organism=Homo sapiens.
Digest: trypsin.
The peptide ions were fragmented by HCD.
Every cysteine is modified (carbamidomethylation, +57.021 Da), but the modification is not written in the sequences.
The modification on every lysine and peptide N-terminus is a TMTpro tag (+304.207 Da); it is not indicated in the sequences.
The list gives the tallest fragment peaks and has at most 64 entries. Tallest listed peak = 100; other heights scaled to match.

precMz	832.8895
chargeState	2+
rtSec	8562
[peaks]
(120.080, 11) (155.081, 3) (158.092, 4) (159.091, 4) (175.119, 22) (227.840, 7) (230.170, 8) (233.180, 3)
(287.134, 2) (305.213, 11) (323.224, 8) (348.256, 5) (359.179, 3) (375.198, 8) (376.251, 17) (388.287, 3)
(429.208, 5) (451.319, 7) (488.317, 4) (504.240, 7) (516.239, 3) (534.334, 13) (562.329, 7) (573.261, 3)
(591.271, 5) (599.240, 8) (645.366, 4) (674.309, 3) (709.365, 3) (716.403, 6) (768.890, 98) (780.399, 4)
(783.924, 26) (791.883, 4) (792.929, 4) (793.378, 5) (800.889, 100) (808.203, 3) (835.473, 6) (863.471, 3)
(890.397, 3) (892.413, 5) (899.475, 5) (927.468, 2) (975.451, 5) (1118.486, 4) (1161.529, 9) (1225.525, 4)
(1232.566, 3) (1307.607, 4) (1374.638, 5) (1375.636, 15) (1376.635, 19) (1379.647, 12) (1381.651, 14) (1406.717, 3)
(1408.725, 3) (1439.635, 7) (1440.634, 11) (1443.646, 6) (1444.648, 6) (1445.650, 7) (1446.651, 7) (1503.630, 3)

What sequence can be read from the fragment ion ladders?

Converting the precursor at m/z 832.8895 (2+) to neutral mass gives 1663.764 Da.

y ladder from the C-terminus, baseline water + proton = 19.018:
y1 175.119: +156.101 = R
y3 375.198: +200.079 = maybe A + E; order not shown
y4 504.240: +129.042 = E
y5 591.271: +87.031 = S
Step from the last y ion to MH+: 1073.50 = a gap, not read here

b ladder as read from the N-terminus, with a proton (1.007) as the base:
b1 376.251: +375.244 = A with the terminal +304.21
b2 562.329: +186.078 = W
b3 709.365: +147.036 = M(+15.99)
b4 780.399: +71.034 = A
b5 927.468: +147.069 = F
b7 1161.529: +234.061 = maybe M(+15.99) + S; order not shown

Given the precursor mass, the b ion at 927.468 and the y ion at 591.271 break bonds that are 147.04 apart: M(+15.99)

Reading, N- to C-terminus: AWM(+15.99)AFM(+15.99)SE{200.079}R (unresolved stretches are given as masses).

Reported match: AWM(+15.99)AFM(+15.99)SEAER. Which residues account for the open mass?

200.079 = AE (calculated 200.080)
The whole peptide comes to 1663.766 Da, against 1663.764 measured.

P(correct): 99%
Assigned peaks: 175.119 [y1]; 375.198 [y3]; 504.240 [y4]; 591.271 [y5]; 376.251 [b1]; 562.329 [b2]; 709.365 [b3]; 780.399 [b4]; 927.468 [b5]; 1161.529 [b7]; 158.092 [y1-NH3]; 287.134 [y2-NH3]; 573.261 [y5-H2O]; 674.309 [y6-CH4SO]; 892.413 [y8-CH4SO]; 1225.525 [y10-CH4SO]; 645.366 [b3-CH4SO]; 716.403 [b4-CH4SO]; 863.471 [b5-CH4SO]; 348.256 [a1]; 534.334 [a2]; 899.475 [a5]; 800.889 [prec-CH4SO++]; 120.080 [Imm-F]; 159.091 [Imm-W]; 305.213 [whole tag]